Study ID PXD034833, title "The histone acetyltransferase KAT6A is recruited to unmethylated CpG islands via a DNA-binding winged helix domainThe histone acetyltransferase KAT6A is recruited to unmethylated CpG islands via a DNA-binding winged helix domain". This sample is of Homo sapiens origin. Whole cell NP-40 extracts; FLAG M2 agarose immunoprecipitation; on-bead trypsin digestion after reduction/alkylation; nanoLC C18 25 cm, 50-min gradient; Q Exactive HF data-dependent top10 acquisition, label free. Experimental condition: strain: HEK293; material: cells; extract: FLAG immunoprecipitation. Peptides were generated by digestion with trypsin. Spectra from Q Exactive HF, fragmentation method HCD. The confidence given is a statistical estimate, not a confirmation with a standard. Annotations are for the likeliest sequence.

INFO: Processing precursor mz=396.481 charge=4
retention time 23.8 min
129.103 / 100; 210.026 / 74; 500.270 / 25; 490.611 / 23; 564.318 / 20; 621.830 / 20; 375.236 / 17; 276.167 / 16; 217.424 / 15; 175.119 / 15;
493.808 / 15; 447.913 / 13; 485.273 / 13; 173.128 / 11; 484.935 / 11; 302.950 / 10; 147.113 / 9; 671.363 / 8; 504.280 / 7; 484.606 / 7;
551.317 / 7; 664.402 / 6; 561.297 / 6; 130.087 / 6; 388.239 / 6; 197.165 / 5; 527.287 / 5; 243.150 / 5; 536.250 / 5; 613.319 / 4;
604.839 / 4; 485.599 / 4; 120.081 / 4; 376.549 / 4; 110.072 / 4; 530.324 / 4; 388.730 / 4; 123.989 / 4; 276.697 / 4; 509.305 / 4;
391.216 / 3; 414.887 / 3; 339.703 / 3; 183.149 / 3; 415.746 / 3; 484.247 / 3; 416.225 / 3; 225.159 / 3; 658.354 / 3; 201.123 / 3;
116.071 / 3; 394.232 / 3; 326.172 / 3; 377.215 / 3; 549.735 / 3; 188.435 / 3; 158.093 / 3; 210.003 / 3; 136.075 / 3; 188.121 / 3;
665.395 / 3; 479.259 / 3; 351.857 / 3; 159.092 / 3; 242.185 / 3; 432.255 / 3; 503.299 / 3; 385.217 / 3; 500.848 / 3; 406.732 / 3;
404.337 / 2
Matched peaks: 175.119 y1, 276.167 y2, 375.236 y3, 188.121 y3²⁺, 504.280 y4, 561.297 y5, 658.354 y6, 500.270 y9²⁺, 564.318 y10²⁺, 376.549 y10³⁺, 621.830 y11²⁺, 414.887 y11³⁺, 671.363 y12²⁺, 447.913 y12³⁺, 490.611 y13³⁺, 242.185 b2, 604.839 b11²⁺, 158.093 y1-NH3, 613.319 y11-NH3²⁺, 225.159 b2-NH3, 503.299 b9-NH3²⁺
Ranking:
1) LKVDKGRQPGEVTR [very high]
Modified residues: none | Monoisotopic mass: 1581.8951 Da | Backbone bonds with an ion: 11 of 13 | From protein: Tripartite motif-containing protein 26 (TRIM26, Q12899) | Location: 81-94 | Stretches of unproven order: G6-Q8